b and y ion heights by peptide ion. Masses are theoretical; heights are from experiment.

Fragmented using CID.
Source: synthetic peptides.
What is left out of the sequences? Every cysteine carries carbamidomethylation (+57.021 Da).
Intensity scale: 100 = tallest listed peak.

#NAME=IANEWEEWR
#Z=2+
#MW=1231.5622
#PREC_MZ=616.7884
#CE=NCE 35
| m/e | height | Ion |
| ----- | ----- | ----- |
| 175.119 | 2 | y(1)+ |
| 185.128 | 4 | b(2)+ |
| 299.171 | 11 | b(3)+ |
| 310.145 | 1 | y(4)++ |
| 361.198 | 34 | y(2)+ |
| 403.185 | 2 | y(5)++ |
| 428.214 | 26 | b(4)+ |
| 467.706 | 2 | y(6)++ |
| 490.241 | 35 | y(3)+ |
| 524.728 | 46 | y(7)++ |
| 560.246 | 18 | y(8)++ |
| 743.336 | 10 | b(6)+ |
| 805.363 | 100 | y(5)+ |
| 872.378 | 10 | b(7)+ |
| 934.405 | 25 | y(6)+ |
| 1048.448 | 48 | y(7)+ |
| 1058.458 | 9 | b(8)+ |
| 1119.485 | 14 | y(8)+ |